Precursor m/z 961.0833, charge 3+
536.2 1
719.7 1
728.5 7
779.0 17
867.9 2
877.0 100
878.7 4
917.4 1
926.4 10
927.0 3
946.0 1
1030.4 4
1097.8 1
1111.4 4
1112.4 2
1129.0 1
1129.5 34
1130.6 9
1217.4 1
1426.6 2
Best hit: DGAEDAQDDLVPSIQDDGC[Carbamidomethyl]ESGAC[Carbamidomethyl]K[TMT6plex]
Match probability: 0.90
Mods: carbamidomethylation on C19, carbamidomethylation on C24 and a TMT 6/10/11-plex tag on K25 | Molecular formula: C111[13C]4H182N31[15N]O50S2 | Monoisotopic mass: 2880.2229 Da | Share of listed intensity explained: 84% | Source protein: Ribonucleoside-diphosphate reductase 1 subunit alpha (nrdA, P00452) | Taxon: Escherichia coli | Neutral mass: 2880.228 Da | Order not shown by the fragments: D1-L10, P12-I14, Q15-K25
Fragment ions:
728.5 → y(11)²⁺
867.9 → y(14)-H2O²⁺
877.0 → y(14)²⁺
926.4 → y(15)²⁺
1030.4 → b(10)
1111.4 → b(11)-H2O
1129.5 → b(11)
1130.6 → b(11) iso1
1426.6 → b(14)

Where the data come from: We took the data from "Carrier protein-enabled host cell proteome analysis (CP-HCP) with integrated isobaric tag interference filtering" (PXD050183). The material is from Escherichia coli. Digested with trypsin. Fragmentation by CID; spectra measured on Orbitrap Fusion. Low-resolution MS/MS; allow 0.5 m/z on fragment masses.